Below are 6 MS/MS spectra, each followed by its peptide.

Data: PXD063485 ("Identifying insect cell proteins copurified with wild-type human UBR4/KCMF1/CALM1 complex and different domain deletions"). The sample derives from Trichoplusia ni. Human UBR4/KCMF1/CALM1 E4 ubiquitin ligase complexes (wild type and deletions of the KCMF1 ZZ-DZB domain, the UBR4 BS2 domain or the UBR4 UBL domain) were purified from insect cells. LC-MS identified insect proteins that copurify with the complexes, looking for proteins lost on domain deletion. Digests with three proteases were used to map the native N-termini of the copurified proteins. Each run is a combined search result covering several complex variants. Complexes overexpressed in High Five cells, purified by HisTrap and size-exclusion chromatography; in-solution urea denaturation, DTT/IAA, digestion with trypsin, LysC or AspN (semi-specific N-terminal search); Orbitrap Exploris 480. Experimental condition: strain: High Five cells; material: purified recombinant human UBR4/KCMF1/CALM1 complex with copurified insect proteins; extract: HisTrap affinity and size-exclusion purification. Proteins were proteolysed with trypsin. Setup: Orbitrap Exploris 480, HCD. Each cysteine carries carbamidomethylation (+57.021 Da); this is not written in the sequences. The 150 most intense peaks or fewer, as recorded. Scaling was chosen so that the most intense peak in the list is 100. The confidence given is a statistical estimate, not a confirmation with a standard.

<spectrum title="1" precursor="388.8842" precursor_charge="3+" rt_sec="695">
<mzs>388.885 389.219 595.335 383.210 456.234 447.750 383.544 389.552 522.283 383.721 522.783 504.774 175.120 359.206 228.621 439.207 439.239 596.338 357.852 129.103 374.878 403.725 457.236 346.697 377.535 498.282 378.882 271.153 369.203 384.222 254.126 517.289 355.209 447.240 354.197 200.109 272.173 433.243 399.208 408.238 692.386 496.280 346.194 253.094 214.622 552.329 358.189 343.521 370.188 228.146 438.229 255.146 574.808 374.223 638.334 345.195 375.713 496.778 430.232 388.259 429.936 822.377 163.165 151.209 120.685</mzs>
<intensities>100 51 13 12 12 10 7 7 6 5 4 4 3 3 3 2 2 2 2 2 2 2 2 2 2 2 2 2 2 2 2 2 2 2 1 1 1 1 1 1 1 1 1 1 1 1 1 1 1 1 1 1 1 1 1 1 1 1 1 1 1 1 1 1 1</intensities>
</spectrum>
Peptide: NRQGPPRSPR, secure, 99%
Protein match: Ataxin-2 homolog isoform X1 (LOC113503090, A0A7E5WK36)
Location: 7-16
Fragment annotation:
ion	m/z
y1	175.120
y2	272.173
y3	359.206
y6^2	355.209
y7^2	383.721
y8^2	447.750
b2	271.153
b3	399.208
b3^2	200.109
b4	456.234
b4^2	228.621
b7^2	403.725
b8^2	447.240
y2-17	255.146
y4-17	498.282
y5-17	595.335
y6-17	692.386
y6-17^2	346.697
y8-17^2	439.239
y9-17^2	517.289
b2-17	254.126
b4-17	439.207
precursor-17^3	383.210
precursor^3	388.885
internal GPPR	408.238
precursor-17^3 isotope	383.544
y7^2 isotope	384.222
precursor^3 isotope	389.219
precursor^3 2nd isotope	389.552
b4 isotope	457.236
y5-17 isotope	596.338

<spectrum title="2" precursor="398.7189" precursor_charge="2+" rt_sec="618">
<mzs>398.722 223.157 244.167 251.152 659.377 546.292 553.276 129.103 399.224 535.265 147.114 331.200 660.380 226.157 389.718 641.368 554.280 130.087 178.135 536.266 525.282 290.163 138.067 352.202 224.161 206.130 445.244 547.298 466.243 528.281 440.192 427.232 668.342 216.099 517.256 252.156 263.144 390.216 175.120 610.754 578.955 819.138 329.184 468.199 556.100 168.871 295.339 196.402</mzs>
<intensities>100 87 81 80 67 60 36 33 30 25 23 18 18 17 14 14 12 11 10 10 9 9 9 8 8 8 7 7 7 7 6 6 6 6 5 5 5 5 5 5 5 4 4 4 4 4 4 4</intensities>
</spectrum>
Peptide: HLTNSPK, secure, 99%
Protein match: Aurora kinase (LOC113499204, A0A7E5W4E2)
Location: 119-125
Fragment annotation:
ion	m/z
y1	147.114
y2	244.167
y3	331.200
y4	445.244
y5	546.292
y6	659.377
b2	251.152
b3	352.202
b4	466.243
b5	553.276
y1-18	129.103
y1-17	130.087
y2-18	226.157
y4-18	427.232
y5-18	528.281
y6-18	641.368
b5-18	535.265
a2	223.157
a5	525.282
precursor-18^2	389.718
precursor^2	398.722
internal TN	216.099
internal LTN	329.184
a2 isotope	224.161
b2 isotope	252.156
precursor-18^2 isotope	390.216
precursor^2 isotope	399.224
b5-18 isotope	536.266
y5 isotope	547.298
b5 isotope	554.280
y6 isotope	660.380

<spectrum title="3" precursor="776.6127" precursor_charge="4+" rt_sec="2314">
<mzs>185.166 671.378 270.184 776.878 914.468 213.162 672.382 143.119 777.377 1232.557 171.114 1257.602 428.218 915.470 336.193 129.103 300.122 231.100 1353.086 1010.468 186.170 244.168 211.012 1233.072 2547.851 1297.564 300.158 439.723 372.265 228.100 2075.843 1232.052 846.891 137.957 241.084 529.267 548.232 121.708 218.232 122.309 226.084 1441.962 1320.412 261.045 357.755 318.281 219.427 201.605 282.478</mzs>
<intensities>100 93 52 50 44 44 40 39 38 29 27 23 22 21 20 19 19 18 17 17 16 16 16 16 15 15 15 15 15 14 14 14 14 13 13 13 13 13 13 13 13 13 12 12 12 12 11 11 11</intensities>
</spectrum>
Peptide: VLGLEETDNDGDTKMEVDEVNEPSDKPK, probable, 90%
Protein match: LOW QUALITY PROTEIN: baculoviral IAP repeat-containing protein 6-like (LOC113492500, A0A7E5VBV7)
Location: 764-791
Fragment annotation:
ion	m/z
y2	244.168
y3	372.265
y6	671.378
y6^2	336.193
y8	914.468
y11	1257.602
y22^2	1232.052
b2	213.162
b3	270.184
y1-18	129.103
a2	185.166
internal LG-28	143.119
internal LG	171.114
internal ET	231.100
internal PSD	300.122
internal GLE	300.158
internal PSDK	428.218
a2 isotope	186.170
y6 isotope	672.382
y8 isotope	915.470
y22^2 isotope	1232.557

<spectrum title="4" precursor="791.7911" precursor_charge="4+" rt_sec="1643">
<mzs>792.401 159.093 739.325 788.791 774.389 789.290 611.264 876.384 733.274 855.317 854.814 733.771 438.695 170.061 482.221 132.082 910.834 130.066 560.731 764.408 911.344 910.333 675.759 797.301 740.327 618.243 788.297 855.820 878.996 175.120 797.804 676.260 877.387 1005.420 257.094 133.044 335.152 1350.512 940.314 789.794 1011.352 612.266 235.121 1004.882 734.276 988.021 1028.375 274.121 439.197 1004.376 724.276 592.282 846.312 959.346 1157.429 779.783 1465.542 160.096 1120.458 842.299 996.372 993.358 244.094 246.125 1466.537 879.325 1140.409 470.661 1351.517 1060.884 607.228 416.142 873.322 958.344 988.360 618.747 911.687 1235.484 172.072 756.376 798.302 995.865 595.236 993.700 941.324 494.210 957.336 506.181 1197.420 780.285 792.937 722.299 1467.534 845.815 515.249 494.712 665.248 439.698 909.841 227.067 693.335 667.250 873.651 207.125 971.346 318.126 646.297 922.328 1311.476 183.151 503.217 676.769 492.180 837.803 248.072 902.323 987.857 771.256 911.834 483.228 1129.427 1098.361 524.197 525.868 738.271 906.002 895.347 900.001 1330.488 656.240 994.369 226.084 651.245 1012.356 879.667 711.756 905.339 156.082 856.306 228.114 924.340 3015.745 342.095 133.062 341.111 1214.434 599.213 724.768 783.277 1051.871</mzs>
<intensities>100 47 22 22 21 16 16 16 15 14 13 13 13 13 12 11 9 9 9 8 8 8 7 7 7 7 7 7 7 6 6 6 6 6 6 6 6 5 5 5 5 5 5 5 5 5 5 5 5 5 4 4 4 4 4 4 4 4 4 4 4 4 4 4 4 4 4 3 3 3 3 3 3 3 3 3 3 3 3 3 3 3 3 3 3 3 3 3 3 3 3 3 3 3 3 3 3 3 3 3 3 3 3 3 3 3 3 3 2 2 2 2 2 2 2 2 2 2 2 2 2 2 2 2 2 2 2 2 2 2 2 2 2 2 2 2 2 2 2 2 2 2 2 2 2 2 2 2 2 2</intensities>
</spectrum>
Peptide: WSCPHCEAEGNQDQDDDDEHQEFCR, secure, 99%
Protein match: Chromodomain-helicase-DNA-binding protein Mi-2 homolog isoform X1 (LOC113504594, A0A7E5WPT3)
Location: 429-453
Fragment annotation:
ion	m/z
y1	175.120
y2	335.152
y3	482.221
y4	611.264
y5	739.325
y6	876.384
y6^2	438.695
y7	1005.420
y7^2	503.217
y8	1120.458
y8^2	560.731
y9	1235.484
y9^2	618.243
y10	1350.512
y10^2	675.759
y11	1465.542
y11^2	733.274
y12^2	797.301
y13^2	854.814
y16^2	1004.376
y24^3	993.358
b2	274.121
b7	957.336
b8	1028.375
b9	1157.429
b10	1214.434
y2-17	318.126
y5-17	722.299
y7-18^2	494.210
y10-17^2	667.250
y11-18^2	724.276
y11-17^2	724.768
y12-18^2	788.297
y12-17^2	788.791
y13-18^2	845.815
y13-17^2	846.312
y14-18^2	909.841
y14-17^2	910.333
y16-17^2	995.865
b3-18	416.142
b11-17	1311.476
b11-17^2	656.240
a2	246.125
a9	1129.427
internal GN	172.072
internal PH-28	207.125
internal PH	235.121
internal QD	244.094
internal SC	248.072
internal PHCE	524.197
internal PHCEA	595.236
immonium C(cam)	133.044
immonium W	159.093
immonium W isotope	160.096
y6^2 isotope	439.197
y6^2 2nd isotope	439.698
y3 isotope	483.228
y7-18^2 isotope	494.712
y4 isotope	612.266
y9^2 isotope	618.747
y10^2 isotope	676.260
y11^2 isotope	733.771
y11^2 2nd isotope	734.276
y5 isotope	740.327
y12-17^2 isotope	789.290
y12-17^2 2nd isotope	789.794
y12^2 isotope	797.804
y12^2 2nd isotope	798.302
y13^2 isotope	855.317
y13^2 2nd isotope	855.820
y6 isotope	877.387
y14-17^2 isotope	910.834
b7 isotope	958.344
y24^3 isotope	993.700
y16-17^2 isotope	996.372
y16^2 isotope	1004.882
y10 isotope	1351.517
y11 isotope	1466.537
y11 2nd isotope	1467.534

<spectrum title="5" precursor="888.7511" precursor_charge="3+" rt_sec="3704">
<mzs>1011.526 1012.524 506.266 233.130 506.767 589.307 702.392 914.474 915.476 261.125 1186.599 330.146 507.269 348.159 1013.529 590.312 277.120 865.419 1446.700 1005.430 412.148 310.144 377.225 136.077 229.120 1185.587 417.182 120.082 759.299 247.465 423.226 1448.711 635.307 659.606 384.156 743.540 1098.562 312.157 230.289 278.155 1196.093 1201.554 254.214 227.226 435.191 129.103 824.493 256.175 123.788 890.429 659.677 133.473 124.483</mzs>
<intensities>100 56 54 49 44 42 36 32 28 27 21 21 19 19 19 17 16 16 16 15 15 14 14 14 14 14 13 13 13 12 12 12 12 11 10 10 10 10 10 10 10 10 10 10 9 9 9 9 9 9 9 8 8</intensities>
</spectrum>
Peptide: ENGEFEALDLTPYSSPPDLPDVMK, probable, 90%
Protein match: Elongin-B (LOC113493415, A0A7E5VFX1)
Location: 83-106
Fragment annotation:
ion	m/z
y2	278.155
y3	377.225
y5	589.307
y6	702.392
y8	914.474
y9	1011.526
y9^2	506.266
y10	1098.562
y11	1185.587
b9	1005.430
y1-18	129.103
b4-18	412.148
b7-18	759.299
b11-18	1201.554
internal LD	229.120
internal PY-28	233.130
internal PY	261.125
internal EF	277.120
internal PPD	310.144
internal PDV	312.157
internal FEA-18	330.146
internal FEA	348.159
internal PPDL	423.226
internal PYSS	435.191
internal PPDLPD	635.307
immonium F	120.082
immonium Y	136.077
y9^2 isotope	506.767
y9^2 2nd isotope	507.269
y5 isotope	590.312
y8 isotope	915.476
y9 isotope	1012.524
y9 2nd isotope	1013.529

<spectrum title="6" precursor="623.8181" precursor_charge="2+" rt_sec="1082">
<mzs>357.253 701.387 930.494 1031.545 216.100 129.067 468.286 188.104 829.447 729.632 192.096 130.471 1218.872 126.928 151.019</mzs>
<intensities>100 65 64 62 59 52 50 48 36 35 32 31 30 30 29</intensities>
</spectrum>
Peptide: TNTTQTDQPIK, secure, 99%
Protein match: LOW QUALITY PROTEIN: baculoviral IAP repeat-containing protein 6-like (LOC113492500, A0A7E5VBV7)
Location: 442-452
Fragment annotation:
ion	m/z
y3	357.253
y6	701.387
y7	829.447
y8	930.494
y9	1031.545
b2	216.100
y4-17	468.286
a2	188.104